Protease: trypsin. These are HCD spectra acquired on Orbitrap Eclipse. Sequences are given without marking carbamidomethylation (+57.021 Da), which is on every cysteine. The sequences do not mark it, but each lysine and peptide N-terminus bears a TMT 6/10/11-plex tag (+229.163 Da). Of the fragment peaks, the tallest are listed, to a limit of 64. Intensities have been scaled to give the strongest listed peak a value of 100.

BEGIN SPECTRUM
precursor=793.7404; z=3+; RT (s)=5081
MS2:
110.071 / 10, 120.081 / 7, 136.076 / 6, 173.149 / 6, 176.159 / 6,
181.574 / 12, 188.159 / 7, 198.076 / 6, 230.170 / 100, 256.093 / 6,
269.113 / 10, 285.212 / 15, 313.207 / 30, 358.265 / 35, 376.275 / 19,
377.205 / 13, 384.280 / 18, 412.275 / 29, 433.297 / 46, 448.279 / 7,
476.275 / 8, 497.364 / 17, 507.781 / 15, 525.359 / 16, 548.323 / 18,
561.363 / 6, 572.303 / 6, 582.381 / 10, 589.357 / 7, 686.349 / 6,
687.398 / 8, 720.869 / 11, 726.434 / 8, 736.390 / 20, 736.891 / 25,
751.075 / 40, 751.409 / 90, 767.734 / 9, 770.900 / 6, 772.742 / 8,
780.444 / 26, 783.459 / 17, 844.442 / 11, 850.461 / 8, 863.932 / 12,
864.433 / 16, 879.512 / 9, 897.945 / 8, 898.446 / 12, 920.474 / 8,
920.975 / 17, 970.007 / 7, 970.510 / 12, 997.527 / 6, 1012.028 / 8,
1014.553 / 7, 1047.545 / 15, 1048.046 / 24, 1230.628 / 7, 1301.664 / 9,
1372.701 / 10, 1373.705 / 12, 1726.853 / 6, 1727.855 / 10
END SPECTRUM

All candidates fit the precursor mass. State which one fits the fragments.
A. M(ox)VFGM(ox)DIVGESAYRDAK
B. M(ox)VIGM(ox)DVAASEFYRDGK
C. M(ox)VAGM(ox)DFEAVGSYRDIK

Result: B, M(ox)VIGM(ox)DVAASEFYRDGK. Looking at matched b and y ions, we get 3 for A, 13 for B and 3 for C.

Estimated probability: 99%
Fragment assignments: 120.081 Imm-F; 136.076 Imm-Y; 230.170 intact tag; 358.265 y1-H2O+; 376.275 y1+; 377.205 b1+; 412.275 b2-CH4SO+; 433.297 y2+; 448.279 a2+; 476.275 b2+; 507.781 y6++; 525.359 b3-CH4SO+; 548.323 y3+; 561.363 a3+; 572.303 y7++; 582.381 b4-CH4SO+; 589.357 b3+; 687.398 y4-NH3+; 736.390 y11++; 736.891 y11++ M+1; 844.442 b6-CH4SO+; 850.461 y5-NH3+; 997.527 y6-NH3+; 1014.553 y6+; 1230.628 y8+; 1301.664 y9+; 1372.701 y10+; 1373.705 y10+ M+1; 1726.853 y14-CH4SO+; 1727.855 y14-CH4SO+ M+1